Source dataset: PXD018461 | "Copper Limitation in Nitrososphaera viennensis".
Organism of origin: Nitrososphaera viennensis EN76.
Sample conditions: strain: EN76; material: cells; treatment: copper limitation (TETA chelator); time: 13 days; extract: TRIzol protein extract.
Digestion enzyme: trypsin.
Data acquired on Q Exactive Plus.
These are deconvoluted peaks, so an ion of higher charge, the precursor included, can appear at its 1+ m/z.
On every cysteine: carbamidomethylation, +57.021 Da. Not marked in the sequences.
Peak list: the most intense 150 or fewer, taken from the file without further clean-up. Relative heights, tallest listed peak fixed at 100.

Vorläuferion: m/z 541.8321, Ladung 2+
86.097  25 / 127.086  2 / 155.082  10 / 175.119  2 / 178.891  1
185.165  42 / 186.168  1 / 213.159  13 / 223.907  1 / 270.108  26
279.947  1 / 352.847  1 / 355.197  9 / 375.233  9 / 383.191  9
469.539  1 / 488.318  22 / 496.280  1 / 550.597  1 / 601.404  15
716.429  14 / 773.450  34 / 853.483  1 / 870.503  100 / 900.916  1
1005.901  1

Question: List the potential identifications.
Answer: VLPGDIISIR
Confidence: very high
Close rivals: none

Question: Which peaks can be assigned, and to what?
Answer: {"175.119": "y1", "375.233": "y3", "488.318": "y4", "601.404": "y5", "716.429": "y6", "773.450": "y7", "870.503": "y8", "213.159": "b2", "853.483": "y8-NH3", "185.165": "a2", "127.086": "int. PG-CO", "155.082": "int. PG", "270.108": "int. PGD", "383.191": "int. LPGD", "86.097": "imm L/I", "186.168": "a2 13C"}

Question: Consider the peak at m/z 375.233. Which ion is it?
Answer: The peak at m/z 375.233 is the ion y3, which here means the last 3 residues (SIR), charge 1+.

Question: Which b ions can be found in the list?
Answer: b2.